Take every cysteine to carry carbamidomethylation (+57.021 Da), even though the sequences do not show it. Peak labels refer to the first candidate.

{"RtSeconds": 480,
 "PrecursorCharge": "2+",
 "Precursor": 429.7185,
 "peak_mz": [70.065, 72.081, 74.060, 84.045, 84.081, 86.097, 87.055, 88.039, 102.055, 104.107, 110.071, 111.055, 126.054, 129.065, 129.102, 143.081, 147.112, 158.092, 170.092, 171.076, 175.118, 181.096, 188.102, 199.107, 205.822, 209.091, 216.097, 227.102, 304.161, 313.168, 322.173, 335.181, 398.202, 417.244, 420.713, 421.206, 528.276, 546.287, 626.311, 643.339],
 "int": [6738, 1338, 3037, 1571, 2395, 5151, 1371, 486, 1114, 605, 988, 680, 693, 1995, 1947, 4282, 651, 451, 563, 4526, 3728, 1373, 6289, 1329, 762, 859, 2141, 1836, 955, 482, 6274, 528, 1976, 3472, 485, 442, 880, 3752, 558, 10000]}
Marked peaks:
y1 +R: 175.118
y2 +E: 304.161
y3 +I: 417.244
y4 +E: 546.287
y5 +P: 643.339
y5++: 322.173
b2 +NT: 216.097
y1-NH3: 158.092
y4-H2O: 528.276
y5-NH3: 626.311
y5-H2O++: 313.168
a1: 87.055
a2: 188.102
precursor-H2O++: 420.713
precursor-NH3++: 421.206
TP-H2O internal: 181.096
TP internal: 199.107
PE-H2O internal: 209.091
PE internal: 227.102
immonium P: 70.065
immonium T: 74.060
immonium E-H2O: 84.045
immonium L/I: 86.097
immonium E: 102.055
Shortlist:
- NTPEIER (firm, 98%)
Modified residues: none
Mass error: -2.2 ppm
Intensity explained: 72%
Bond coverage: 5 of 6
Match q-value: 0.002
Order not shown by the fragments: N1-T2

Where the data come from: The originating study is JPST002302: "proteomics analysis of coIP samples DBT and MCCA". Sample from Mus musculus. Proteins were digested with trypsin. Mass spectrometer: Q Exactive. Fragmentation method: HCD.